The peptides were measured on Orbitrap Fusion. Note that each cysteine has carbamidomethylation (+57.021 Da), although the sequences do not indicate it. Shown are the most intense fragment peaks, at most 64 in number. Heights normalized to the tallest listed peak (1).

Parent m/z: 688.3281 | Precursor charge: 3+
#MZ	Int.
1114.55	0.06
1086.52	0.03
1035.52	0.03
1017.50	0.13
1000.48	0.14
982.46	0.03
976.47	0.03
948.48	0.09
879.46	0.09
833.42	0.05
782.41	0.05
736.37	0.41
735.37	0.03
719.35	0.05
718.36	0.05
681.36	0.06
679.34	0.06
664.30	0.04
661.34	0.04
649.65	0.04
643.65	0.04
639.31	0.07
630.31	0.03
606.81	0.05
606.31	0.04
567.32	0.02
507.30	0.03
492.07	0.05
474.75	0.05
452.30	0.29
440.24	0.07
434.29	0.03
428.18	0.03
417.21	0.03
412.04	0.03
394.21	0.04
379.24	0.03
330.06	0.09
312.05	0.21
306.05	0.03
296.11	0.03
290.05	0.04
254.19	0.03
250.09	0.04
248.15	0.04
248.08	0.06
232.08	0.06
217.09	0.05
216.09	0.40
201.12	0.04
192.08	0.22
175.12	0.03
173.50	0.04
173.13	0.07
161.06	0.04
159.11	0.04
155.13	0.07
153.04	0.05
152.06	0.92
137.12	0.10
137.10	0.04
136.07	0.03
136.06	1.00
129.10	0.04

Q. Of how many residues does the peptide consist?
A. Peptide length = 19 residues.

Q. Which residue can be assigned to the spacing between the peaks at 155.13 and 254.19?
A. The step is 99.06; valine (V) has residue mass 99.07 and matches it.

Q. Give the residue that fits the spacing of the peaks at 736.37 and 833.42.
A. The spacing comes out at 97.05. That corresponds to proline (P), residue mass 97.05.

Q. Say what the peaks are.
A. 137.12 y1-H2O; 155.13 y1; 248.15 b2-H2O; 254.19 y2; 379.24 b3; 417.21 b8²⁺; 428.18 internal PTND; 434.29 y4-H2O; 440.24 y8²⁺; 452.30 y4; 474.75 y9-H3PO4²⁺; 507.30 b4; 567.32 y5; 661.34 b6-H2O; 664.30 y12²⁺; 679.34 b6; 681.36 y6; 718.36 b7-H2O; 719.35 b7-NH3; 736.37 b7; 782.41 y7; 833.42 b8; 879.46 y8; 948.48 y9-H3PO4; 1000.48 b10-NH3; 1017.50 b10; 1035.52 y10-H3PO4; 1086.52 b11-H3PO4

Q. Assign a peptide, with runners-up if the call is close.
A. K(+8.01)ELQGDGPPSS(+79.97)PTNDPTVK(+8.01) (firm)